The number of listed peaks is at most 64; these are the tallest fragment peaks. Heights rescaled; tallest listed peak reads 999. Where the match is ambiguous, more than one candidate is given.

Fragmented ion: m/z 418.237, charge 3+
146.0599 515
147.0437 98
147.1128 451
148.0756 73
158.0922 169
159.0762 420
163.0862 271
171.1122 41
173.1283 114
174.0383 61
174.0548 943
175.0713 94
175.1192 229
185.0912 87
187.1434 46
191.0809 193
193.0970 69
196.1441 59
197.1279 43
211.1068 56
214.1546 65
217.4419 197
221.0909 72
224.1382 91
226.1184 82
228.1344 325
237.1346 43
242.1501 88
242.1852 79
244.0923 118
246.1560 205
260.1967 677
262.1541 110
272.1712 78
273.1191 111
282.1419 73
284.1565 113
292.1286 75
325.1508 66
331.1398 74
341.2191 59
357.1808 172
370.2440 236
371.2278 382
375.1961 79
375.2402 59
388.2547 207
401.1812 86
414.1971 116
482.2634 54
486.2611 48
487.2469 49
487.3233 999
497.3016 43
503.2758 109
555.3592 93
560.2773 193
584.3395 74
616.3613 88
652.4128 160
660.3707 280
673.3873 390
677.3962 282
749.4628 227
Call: FALTFGLDQIK 50% or FALTFGLDQLK 50%
The I/L forms fit the peaks equally well.
Interpreted peaks (first sequence):
147.1128,y1
242.1852,y2-H2O
260.1967,y2
370.2440,y3-H2O
371.2278,y3-NH3
388.2547,y3
414.1971,int GLDQ
616.3613,y5
673.3873,y6

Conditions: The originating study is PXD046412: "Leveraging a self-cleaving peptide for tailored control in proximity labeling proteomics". The analysed material came from Homo sapiens. Conditions of this sample: material: cells; extract: streptavidin pull-down of biotinylated proteins. Proteins were proteolysed with trypsin. The instrument was Q Exactive HF. Multiply charged fragments may be listed at their singly charged m/z, since the data were charge-deconvoluted.